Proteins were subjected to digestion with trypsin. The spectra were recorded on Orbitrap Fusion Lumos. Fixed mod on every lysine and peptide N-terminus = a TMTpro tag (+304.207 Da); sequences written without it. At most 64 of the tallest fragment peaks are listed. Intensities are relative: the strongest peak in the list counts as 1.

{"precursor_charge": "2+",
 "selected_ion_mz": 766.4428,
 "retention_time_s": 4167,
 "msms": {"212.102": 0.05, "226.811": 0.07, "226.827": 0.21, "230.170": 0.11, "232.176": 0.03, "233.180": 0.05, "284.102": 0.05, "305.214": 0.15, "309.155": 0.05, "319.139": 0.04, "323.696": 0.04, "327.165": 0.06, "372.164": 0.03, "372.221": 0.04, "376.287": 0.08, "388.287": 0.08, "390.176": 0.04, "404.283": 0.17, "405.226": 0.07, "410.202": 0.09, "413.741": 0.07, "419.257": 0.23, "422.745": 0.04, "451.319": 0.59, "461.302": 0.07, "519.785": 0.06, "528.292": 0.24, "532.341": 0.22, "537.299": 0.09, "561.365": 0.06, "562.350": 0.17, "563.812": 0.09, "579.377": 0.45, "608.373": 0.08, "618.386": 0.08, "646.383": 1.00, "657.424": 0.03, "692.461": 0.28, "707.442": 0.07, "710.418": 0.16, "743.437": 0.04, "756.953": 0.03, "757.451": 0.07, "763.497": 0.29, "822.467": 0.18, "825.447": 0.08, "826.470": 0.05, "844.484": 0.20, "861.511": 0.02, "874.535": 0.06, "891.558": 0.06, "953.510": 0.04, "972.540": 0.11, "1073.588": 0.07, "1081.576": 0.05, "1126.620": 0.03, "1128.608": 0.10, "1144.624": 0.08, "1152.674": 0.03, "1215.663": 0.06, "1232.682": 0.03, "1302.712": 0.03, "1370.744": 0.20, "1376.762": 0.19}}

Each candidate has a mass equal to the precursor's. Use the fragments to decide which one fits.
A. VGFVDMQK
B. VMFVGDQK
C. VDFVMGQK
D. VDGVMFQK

Answer A: VGFVDMQK.

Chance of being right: 0.99
Fragment matches:
ion	m/z
cleaved tag	305.21
a1+	376.29
b1+	404.28
y1+	451.32
b2+	461.30
y2-H2O+	561.37
y2-NH3+	562.35
y2+	579.38
b3+	608.37
b4+	707.44
y3+	710.42
b5+	822.47
y4+	825.45
b6+	953.51
b7+	1081.58
y7+	1128.61